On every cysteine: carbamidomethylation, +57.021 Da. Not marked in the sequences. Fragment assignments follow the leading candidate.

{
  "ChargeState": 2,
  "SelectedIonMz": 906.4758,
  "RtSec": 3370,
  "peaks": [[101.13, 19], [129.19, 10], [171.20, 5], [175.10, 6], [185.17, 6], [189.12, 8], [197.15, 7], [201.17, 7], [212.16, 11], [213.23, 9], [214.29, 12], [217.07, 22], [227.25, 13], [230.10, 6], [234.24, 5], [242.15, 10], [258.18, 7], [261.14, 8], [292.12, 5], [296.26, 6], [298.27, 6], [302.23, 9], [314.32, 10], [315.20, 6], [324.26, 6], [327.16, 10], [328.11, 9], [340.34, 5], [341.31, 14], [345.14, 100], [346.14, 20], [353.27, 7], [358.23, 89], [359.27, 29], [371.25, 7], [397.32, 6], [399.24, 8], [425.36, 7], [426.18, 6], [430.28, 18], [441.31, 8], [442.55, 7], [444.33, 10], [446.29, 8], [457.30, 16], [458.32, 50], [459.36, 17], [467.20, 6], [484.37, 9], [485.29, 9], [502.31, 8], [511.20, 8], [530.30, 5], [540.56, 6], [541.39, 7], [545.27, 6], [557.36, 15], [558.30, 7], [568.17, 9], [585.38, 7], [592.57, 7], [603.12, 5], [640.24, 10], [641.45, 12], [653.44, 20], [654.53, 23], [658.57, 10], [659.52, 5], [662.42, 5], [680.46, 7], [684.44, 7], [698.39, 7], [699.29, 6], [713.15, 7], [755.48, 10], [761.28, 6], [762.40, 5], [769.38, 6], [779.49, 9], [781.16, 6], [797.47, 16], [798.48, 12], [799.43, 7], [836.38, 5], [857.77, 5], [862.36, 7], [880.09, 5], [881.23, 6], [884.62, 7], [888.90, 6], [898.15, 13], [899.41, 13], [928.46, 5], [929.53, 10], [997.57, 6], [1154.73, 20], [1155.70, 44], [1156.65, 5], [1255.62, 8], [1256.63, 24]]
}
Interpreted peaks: y2 261.14, y3 358.23, y4 457.30, y6 653.44, y9 928.46, y11 1154.73, y12 1255.62, b2 217.07, b3 345.14, b4 458.32, b5 557.36, b7 755.48, b12 1256.63, y1-H2O 129.19, b3-H2O 327.16, b4-NH3 441.31, b6-NH3 641.45, a2 189.12, a4 430.28, y3 13C 359.27, b4 13C 459.36, b5 13C 558.30
Leading candidate: SEQIVTPESSTPVVPNK (confidence 0.99)
Mods: none; Formula: C78H130N20O29; Error: +3.2 ppm; Share of listed intensity explained: 43%; Bonds covered: 12 of 16; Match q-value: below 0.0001; Stretches of unproven order: S1-E2, S9-T11, N16-K17

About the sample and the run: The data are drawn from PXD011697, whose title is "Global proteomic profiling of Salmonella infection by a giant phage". Species sampled: Salmonella phage SPN3US. The sample: material: cells; medium: M9CA medium with glucose. Digestion protease: trypsin. MS used: Orbitrap Fusion Lumos. The fragment scans are low resolution (about ±0.5 m/z).